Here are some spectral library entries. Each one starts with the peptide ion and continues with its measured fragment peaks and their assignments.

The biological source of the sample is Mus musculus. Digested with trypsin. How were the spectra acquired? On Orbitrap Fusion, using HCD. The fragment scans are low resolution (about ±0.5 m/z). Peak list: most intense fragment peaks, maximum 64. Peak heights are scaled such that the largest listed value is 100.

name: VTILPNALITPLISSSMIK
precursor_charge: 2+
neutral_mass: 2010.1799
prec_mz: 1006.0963
mz: [128.98,173.16,183.18,185.14,187.05,199.09,201.15,212.17,233.17,283.13,296.17,297.20,314.06,328.21,396.29,397.21,399.25,427.18,470.16,509.27,578.34,589.18,651.99,665.44,731.48,777.63,793.15,835.22,849.81,908.68,912.51,975.50,976.61,989.94,996.96,1000.80,1020.11,1032.61,1053.54,1076.57,1077.58,1158.48,1176.97,1178.89,1189.67,1190.58,1193.58,1213.85,1217.19,1259.11,1283.84,1302.63,1303.92,1312.43,1369.20,1373.84,1404.09,1408.28,1472.70,1487.96,1584.88,1585.95,1587.06,1713.51]
int: [10.7,11.1,17.1,11.3,10.4,18.1,24.3,15.6,13.3,34.1,100.0,13.0,37.0,12.6,19.3,10.5,15.8,12.3,14.4,24.2,14.3,14.7,16.1,11.1,14.0,11.9,22.3,10.8,22.7,17.3,17.7,60.5,37.0,15.5,13.3,15.0,17.6,15.9,25.8,42.8,22.0,26.3,12.2,14.6,40.6,39.9,13.8,16.0,19.4,10.5,13.4,31.5,12.9,11.0,18.3,12.2,12.7,10.9,11.8,12.2,75.3,60.0,26.5,15.4]
label: ["y1-18","a2","b2-18",null,null,null,"b2",null,null,null,"b3-18",null,"b3",null,null,null,"a4","b4",null,null,null,null,"y12(2+)",null,null,null,"y15(2+)",null,null,null,null,"y9","y9 13C",null,"parent-18(2+)",null,null,null,null,"y10","y10 13C",null,null,null,"y11",null,null,null,null,null,null,"y12",null,null,null,"y13",null,null,null,"y14","y15","y15 13C",null,null]
Est. probability: 99%

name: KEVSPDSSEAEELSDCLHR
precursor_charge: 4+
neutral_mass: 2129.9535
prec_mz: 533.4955
mz: [129.17,130.11,154.98,157.02,175.04,187.08,201.13,205.14,222.60,262.34,272.08,292.73,341.16,347.09,348.14,369.21,385.12,392.84,426.17,427.14,444.17,445.15,474.24,480.18,528.35,530.80,581.16,582.22,602.41,614.43,665.54,674.00,674.76,692.45,730.34,742.68,751.08,766.34,767.33,786.55,838.74,859.26,866.48,879.53,897.50,898.41,917.52,920.02,921.53,931.62,958.47,959.32,1006.94,1025.45,1029.78,1059.49,1061.42,1093.45,1104.84,1159.90,1161.56,1212.52,1290.78,1434.59]
int: [11.2,11.2,12.6,35.9,24.6,15.3,7.5,11.6,17.9,15.6,7.7,10.4,15.6,11.6,7.4,12.3,7.2,26.0,100.0,27.3,80.4,24.5,21.4,19.7,25.8,19.9,84.1,29.0,26.2,17.7,18.5,45.0,17.2,39.6,12.2,13.1,23.2,52.3,24.2,13.9,12.1,12.6,6.8,8.8,8.4,7.9,5.8,5.5,9.7,6.2,11.1,6.7,3.4,2.5,2.4,5.5,2.7,3.3,2.4,1.4,1.8,1.5,1.4,1.4]
label: [null,null,null,"y1-18","y1",null,null,null,"b4(2+)",null,null,null,null,null,null,null,null,null,"b4-18","b4-18 13C","b4","b4 13C",null,"b9(2+)","y4",null,null,null,null,null,null,null,null,"b13-18(2+)","y6",null,null,null,null,null,null,null,null,null,null,null,null,null,null,null,null,null,null,null,null,null,null,null,null,null,null,null,null,null]
Est. probability: 95%

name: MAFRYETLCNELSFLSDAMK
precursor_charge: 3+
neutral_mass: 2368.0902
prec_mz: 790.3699
mz: [120.22,129.08,147.11,175.03,187.03,201.00,203.16,215.17,244.02,245.14,278.16,330.10,347.12,349.14,358.03,439.07,441.22,464.38,492.76,497.84,506.36,549.30,550.41,551.27,573.76,598.30,615.19,640.63,664.33,665.39,671.36,679.97,713.97,714.92,729.40,730.40,798.31,799.43,811.45,812.41,876.52,877.44,898.38,899.42,900.48,905.12,922.49,923.51,975.44,976.53,1011.48,1012.50,1013.48,1014.53,1115.56,1116.48,1140.66,1229.62,1279.59,1280.66,1358.52,1359.65,1360.70,1393.99]
int: [8.2,8.4,10.7,9.9,16.8,10.7,11.3,13.7,14.9,7.2,8.8,8.4,11.1,14.1,6.8,9.3,9.6,10.2,11.6,7.4,13.5,7.6,9.5,34.8,8.5,6.9,12.6,15.1,34.4,12.3,13.0,48.2,9.3,10.1,25.2,24.9,28.2,9.3,34.6,14.8,19.5,25.3,100.0,54.5,20.4,8.7,15.3,13.3,12.0,9.6,37.9,42.0,14.9,7.4,23.0,15.8,8.5,14.4,13.2,21.3,28.3,17.5,8.0,7.8]
label: ["Imm-F","y1-18","y1","a2 or y3(2+)",null,null,"b2",null,null,null,"y2",null,null,"y3",null,null,null,null,null,null,"y9(2+) or b4","b9-18(2+)",null,"y5",null,null,"b10(2+)",null,"y6","y6 13C",null,"b11(2+)",null,null,null,null,"b6","b6 13C","y7","y7 13C",null,null,"y8",null,null,null,null,null,null,null,"y9","b8","b8 13C",null,"b9","b9 13C","y10","b10",null,null,"b11","b11 13C",null,null]
Est. probability: 99%

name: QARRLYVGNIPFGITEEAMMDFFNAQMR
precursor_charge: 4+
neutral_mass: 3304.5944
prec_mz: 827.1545
mz: [129.14,135.93,155.02,157.08,159.05,183.18,211.97,226.09,231.38,254.06,306.02,342.14,378.35,415.96,454.85,496.25,505.08,530.32,557.05,563.18,577.28,586.61,619.15,660.62,686.04,737.65,748.56,766.42,775.12,793.33,794.26,814.87,818.76,843.71,847.73,873.71,908.39,913.03,914.02,947.17,958.62,973.30,1000.55,1008.65,1015.79,1028.60,1074.21,1081.66,1152.91,1159.42,1160.59,1197.10,1197.96,1199.10,1211.84,1212.66,1231.71,1270.69,1272.84,1290.66,1334.29,1362.33,1402.56,1669.01]
int: [8.8,11.4,13.4,25.8,11.7,9.1,8.7,9.7,9.5,11.4,15.7,9.7,10.2,10.1,10.3,8.4,11.7,12.6,24.0,11.7,11.3,35.1,20.2,21.6,10.9,26.5,16.7,32.0,23.7,52.5,36.9,16.5,22.5,25.3,21.2,18.0,58.5,39.6,44.2,32.0,34.2,100.0,24.6,83.2,33.6,44.3,42.6,28.3,14.2,25.5,19.4,52.4,17.7,23.6,14.0,12.1,16.5,9.6,15.9,15.1,12.5,23.1,9.2,10.4]
label: [null,"Imm-Y",null,"y1-18",null,"b2-17",null,null,null,null,"y2",null,null,null,null,null,"y4",null,null,"b15(3+)",null,"b10(2+)","y5",null,null,null,null,"y6",null,"b14(2+)",null,null,null,null,"b22(3+)",null,"b16(2+)",null,null,null,"b25(3+)","b17(2+)",null,"b18(2+)",null,"y8","b19(2+)",null,null,"y9","y9 13C","b21(2+)",null,null,null,null,null,"b22(2+)",null,"y10",null,null,null,"b15-18"]
Est. probability: 99%